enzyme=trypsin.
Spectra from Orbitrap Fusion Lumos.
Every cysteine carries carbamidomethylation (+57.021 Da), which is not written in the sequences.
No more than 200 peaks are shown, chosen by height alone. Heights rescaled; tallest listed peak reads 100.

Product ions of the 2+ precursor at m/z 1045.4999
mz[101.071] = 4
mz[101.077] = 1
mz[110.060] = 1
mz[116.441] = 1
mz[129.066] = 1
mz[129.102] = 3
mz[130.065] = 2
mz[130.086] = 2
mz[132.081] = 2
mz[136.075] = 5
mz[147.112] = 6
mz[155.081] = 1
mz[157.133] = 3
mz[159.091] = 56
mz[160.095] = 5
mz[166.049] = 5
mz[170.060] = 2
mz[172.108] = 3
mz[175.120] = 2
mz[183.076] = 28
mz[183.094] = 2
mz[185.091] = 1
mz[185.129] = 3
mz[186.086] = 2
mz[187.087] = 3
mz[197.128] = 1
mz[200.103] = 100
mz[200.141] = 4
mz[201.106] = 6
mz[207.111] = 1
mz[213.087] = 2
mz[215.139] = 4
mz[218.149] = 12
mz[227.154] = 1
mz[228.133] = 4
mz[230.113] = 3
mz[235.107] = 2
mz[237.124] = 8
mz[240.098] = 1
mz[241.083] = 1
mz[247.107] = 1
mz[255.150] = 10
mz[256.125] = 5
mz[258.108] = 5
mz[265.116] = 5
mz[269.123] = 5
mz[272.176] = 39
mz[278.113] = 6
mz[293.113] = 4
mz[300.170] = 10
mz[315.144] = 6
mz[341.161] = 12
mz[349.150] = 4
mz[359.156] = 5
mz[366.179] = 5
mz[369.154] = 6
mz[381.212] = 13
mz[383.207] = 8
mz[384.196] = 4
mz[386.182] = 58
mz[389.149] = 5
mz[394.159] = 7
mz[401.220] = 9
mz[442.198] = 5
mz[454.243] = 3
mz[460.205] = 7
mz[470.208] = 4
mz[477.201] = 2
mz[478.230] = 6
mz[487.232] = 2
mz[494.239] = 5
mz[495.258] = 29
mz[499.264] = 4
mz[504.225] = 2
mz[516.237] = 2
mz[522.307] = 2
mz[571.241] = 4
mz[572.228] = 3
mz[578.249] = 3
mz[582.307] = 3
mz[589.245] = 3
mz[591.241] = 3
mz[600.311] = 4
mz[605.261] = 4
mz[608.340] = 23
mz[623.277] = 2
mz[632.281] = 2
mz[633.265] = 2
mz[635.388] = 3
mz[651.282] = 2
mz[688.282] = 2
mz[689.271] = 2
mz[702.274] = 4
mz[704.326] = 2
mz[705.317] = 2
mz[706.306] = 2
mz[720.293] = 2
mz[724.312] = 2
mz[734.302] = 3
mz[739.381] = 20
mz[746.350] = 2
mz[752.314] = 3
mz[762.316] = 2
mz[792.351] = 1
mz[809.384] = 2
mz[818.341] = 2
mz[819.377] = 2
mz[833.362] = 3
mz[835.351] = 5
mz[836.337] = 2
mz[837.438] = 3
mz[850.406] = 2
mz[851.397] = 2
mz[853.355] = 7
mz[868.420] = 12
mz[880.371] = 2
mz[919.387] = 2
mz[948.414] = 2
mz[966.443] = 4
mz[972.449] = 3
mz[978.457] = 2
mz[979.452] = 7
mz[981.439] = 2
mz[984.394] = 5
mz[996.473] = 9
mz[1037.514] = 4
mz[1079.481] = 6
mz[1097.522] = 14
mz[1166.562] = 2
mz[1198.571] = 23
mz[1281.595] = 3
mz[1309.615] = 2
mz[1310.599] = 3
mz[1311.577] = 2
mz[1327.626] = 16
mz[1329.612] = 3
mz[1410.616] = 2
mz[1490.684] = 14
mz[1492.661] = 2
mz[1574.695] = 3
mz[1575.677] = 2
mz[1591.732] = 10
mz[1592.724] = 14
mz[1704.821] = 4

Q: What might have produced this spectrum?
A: AQWITYETTQEMLNYAK, very high, 99%

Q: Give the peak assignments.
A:
101.071 immonium Q
129.102 y1-H2O
130.086 y1-NH3
136.075 immonium Y
147.112 y1
159.091 immonium W
160.095 immonium W M+1
172.108 a2
183.076 b2-NH3
197.128 internal IT-H2O
200.103 b2
200.141 y2-H2O
201.106 b2 M+1
207.111 internal YA-CO
215.139 internal IT
218.149 y2
228.133 internal LN
230.113 internal TQ
235.107 internal YA
237.124 internal TY-CO
240.098 internal QE-H2O
247.107 internal TY-H2O
258.108 internal QE
265.116 internal TY
272.176 internal WI-CO
278.113 internal NY
293.113 internal YE
300.170 internal WI
315.144 internal QW
349.150 internal NYA
359.156 internal TQE
369.154 b3-NH3
381.212 y3
383.207 internal WIT-H2O
386.182 b3
389.149 internal QEM
394.159 internal TYE
401.220 internal WIT
460.205 internal ETTQ
478.230 y4-NH3
495.258 y4
499.264 b4
582.307 b5-H2O
600.311 b5
608.340 y5
739.381 y6
746.350 b6-NH3
850.406 y7-H2O
851.397 y7-NH3
868.420 y7
978.457 y8-H2O
979.452 y8-NH3
996.473 y8
1097.522 y9
1198.571 y10
1309.615 y11-H2O
1310.599 y11-NH3
1327.626 y11
1490.684 y12
1574.695 y13-NH3
1591.732 y13
1592.724 y13 M+1
1704.821 y14

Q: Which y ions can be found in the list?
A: y1, y2, y3, y4, y5, y6, y7, y8, y9, y10, y11, y12, y13 and y14.